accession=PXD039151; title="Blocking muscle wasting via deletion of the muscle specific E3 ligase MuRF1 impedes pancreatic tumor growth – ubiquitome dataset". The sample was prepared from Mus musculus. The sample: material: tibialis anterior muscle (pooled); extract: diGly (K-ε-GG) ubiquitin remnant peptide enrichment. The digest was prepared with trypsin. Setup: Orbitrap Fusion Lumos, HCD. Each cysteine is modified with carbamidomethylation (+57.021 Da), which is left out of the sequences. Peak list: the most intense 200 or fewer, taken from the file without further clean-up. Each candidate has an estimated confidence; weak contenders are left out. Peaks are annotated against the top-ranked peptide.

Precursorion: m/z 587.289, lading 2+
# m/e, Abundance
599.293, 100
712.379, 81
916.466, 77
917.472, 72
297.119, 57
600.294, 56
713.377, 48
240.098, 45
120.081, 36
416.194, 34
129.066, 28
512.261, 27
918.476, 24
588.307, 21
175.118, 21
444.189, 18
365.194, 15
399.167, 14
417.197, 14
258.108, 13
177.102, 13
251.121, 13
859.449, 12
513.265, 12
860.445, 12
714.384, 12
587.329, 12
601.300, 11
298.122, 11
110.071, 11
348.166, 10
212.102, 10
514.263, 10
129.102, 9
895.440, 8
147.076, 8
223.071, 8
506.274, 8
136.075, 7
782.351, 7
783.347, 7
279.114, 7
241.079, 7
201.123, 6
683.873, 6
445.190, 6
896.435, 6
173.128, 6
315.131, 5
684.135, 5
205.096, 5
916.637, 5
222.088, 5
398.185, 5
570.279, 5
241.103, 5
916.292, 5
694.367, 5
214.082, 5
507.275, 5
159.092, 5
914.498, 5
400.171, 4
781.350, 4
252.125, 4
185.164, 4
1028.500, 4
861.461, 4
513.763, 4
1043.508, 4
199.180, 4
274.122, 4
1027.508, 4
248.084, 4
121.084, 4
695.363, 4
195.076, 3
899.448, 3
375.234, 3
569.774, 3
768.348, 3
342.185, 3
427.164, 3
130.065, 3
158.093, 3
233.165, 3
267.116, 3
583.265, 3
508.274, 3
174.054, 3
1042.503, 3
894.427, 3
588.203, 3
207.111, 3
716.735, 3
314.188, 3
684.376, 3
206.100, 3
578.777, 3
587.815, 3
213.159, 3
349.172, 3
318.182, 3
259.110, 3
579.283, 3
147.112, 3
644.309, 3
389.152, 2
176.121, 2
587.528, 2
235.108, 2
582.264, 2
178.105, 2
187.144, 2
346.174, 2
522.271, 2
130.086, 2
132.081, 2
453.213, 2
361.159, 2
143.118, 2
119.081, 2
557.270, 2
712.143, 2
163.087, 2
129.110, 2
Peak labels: 599.29 y4 | 712.38 y5 | 916.47 y7 | 917.47 y7 13C | 297.12 b3-H2O | 600.29 y4 13C | 713.38 y5 13C | 240.10 b2-H2O | 120.08 F immonium | 512.26 y3 | 918.48 y7 13C2 | 175.12 y1 | 444.19 b4-H2O | 365.19 y2 | 258.11 b2 | 177.10 internal GF-CO | 859.45 y6 | 513.27 y3 13C | 714.38 y5 13C2 | 601.30 y4 13C2 | 298.12 b3-H2O 13C | 348.17 y2-NH3 | 241.08 b2-NH3 | 201.12 internal LS | 445.19 b4-H2O 13C | 173.13 internal LS-CO | 315.13 b3 | 205.10 internal GF | 241.10 b2-H2O 13C | 694.37 y5-H2O | 159.09 W immonium | 1027.51 y8-NH3 | 121.08 F immonium 13C | 899.45 y7-NH3 | 158.09 y1-NH3 | 207.11 internal SF-CO | 578.78 precursor-NH3++ | 349.17 y2-NH3 13C | 318.18 internal GFL | 259.11 b2 13C | 579.28 precursor-NH3++ 13C | 644.31 b6-H2O | 176.12 y1 13C | 235.11 internal SF | 582.26 y4-NH3 | 178.11 internal GF-CO 13C | 557.27 b5-H2O
Best match: EQGFLSFW[Trp->Kynurenin]R
ID confidence: fairly confident
Chemical formula: C55H76N14O15
Intensity explained: 66%
Residues the ladder does not order: E1-Q2